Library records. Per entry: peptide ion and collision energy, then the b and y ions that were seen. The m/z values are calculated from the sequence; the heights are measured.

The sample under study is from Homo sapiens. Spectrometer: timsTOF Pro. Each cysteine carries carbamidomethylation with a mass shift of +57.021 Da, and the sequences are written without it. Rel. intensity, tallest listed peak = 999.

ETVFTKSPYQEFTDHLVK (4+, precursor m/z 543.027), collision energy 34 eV
1) 430.237	999 "y7^2"
2) 496.324	644 "y4"
3) 611.351	318 "y5"
4) 712.399	514 "y6"
5) 779.875	84 "b13^2"
6) 859.467	654 "y7"
7) 988.510	196 "y8"
8) 1116.568	84 "y9"
9) 1279.632	187 "y10"
10) 1376.684	448 "y11"

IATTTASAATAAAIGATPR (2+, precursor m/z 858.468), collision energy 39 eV
1) 488.271	726 "b5"
2) 501.278	500 "y5"
3) 614.362	443 "y6"
4) 717.378	488 "b8"
5) 756.436	999 "y8"
6) 788.415	159 "b9"
7) 827.473	772 "y9"
8) 928.521	659 "y10"
9) 999.558	114 "y11"
10) 1070.595	851 "y12"
11) 1215.658	749 "b14"

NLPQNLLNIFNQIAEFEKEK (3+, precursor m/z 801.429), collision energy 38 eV
1) 325.187	852 "b3"
2) 440.724	999 "y7^2"
3) 453.246	843 "b4"
4) 618.317	467 "y10^2"
5) 680.361	688 "y5"
6) 680.373	581 "b6"
7) 793.457	467 "b7"
8) 805.415	74 "y13^2"
9) 809.404	311 "y6"
10) 861.957	524 "y14^2"
11) 880.441	508 "y7"
12) 993.525	328 "y8"
13) 1039.549	491 "y17^2"
14) 1088.076	811 "y18^2"
15) 1128.587	344 "b19^2"
16) 1235.627	467 "y10"
17) 1609.822	156 "y13"